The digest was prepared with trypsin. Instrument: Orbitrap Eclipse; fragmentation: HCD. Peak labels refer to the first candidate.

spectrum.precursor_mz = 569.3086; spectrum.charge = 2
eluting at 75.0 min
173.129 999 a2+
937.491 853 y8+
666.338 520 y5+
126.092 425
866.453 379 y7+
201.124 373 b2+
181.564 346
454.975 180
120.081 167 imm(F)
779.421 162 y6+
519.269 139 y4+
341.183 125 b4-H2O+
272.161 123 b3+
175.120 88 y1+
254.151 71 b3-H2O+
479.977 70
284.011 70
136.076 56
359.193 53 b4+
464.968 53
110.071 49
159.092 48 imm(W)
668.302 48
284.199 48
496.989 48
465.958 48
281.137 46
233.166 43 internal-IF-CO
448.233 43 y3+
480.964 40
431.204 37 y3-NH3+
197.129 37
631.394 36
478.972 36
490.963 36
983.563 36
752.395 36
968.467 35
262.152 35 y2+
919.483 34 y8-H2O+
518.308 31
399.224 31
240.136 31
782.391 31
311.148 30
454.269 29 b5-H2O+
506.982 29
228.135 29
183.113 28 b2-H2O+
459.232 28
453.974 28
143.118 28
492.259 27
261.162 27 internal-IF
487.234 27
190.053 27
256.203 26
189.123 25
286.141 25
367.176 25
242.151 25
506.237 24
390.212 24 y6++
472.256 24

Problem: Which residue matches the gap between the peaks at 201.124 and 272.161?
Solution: The difference is 71.037, which corresponds to alanine (A), residue mass 71.037.

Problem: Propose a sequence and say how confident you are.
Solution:
1) SIASIFAWSR: 0.99

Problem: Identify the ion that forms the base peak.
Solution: Identity of m/z 173.129: a2+ - the first 2 residues (SI), charge 1+, minus CO.

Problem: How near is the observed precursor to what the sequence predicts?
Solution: Error in ppm: +4.2 (calculated m/z 569.3062).

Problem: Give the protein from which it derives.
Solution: Isocitrate dehydrogenase [NADP], mitochondrial (IDP1, P21954), residues 346 to 355.

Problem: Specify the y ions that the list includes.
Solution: y1, y2, y3, y4, y5, y6, y7 and y8.